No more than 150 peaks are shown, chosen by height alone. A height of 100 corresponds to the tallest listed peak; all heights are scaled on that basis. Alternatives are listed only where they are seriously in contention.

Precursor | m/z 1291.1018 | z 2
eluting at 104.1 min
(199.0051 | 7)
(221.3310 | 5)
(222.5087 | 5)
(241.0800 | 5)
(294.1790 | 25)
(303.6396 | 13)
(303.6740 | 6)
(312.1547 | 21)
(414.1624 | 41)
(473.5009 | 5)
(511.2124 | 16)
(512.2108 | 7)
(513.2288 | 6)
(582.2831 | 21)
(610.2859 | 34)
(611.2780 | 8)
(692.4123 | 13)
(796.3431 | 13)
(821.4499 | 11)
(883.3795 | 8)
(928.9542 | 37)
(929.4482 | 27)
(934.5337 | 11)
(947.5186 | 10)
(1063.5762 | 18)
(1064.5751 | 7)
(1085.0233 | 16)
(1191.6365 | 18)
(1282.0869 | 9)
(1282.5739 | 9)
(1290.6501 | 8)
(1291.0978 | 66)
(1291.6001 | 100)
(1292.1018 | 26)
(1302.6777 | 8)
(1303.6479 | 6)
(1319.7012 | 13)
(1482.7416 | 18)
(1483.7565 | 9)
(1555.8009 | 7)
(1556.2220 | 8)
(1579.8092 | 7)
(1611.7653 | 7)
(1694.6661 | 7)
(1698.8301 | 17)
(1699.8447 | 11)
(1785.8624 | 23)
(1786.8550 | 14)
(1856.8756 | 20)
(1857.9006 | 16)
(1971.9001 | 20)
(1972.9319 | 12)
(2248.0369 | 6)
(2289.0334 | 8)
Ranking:
  (-17.03)-QTSGGPVDASSEYQQELERELFK (confidence 99%)
Mods: cyclisation to pyroglutamate on the N-terminus
Formula: C111H169N29O42
Theoretical neutral mass: 2580.1980 Da
Precursor error: -3.5 ppm
Matched intensity: 78%
Protein match: ATP synthase peripheral stalk subunit F6, mitochondrial (ATP5PF, P18859)
Residues: 55-77
Taxon: Homo sapiens
Precursor neutral mass: 2580.189 Da
Residues whose order the peaks leave open: Q1-G5, S11-E12, R19-L21, F22-K23
Ions assigned:
ion	m/z
y_2	294.1790
internal PVD	312.1547
b_5	414.1624
b_6	511.2124
b_6 13C	512.2108
a_7	582.2831
b_7	610.2859
y_5	692.4123
b_9	796.3431
y_6	821.4499
b_10	883.3795
y_15++	928.9542
y_15++ 13C	929.4482
y_7	934.5337
y_8	1063.5762
y_8 13C	1064.5751
y_9	1191.6365
precursor-H2O++	1282.0869
precursor++	1291.0978
precursor++ 13C	1291.6001
precursor++ 13C2	1292.1018
y_10-NH3	1302.6777
y_10	1319.7012
y_11	1482.7416
y_11 13C	1483.7565
y_13	1698.8301
y_13 13C	1699.8447
y_14	1785.8624
y_14 13C	1786.8550
y_15	1856.8756
y_16	1971.9001

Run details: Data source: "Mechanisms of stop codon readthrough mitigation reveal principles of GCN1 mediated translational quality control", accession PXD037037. Organisms in this study: Caenorhabditis elegans and Homo sapiens. The protease here was trypsin. MS2 spectra: HCD, acquired on Q Exactive HF.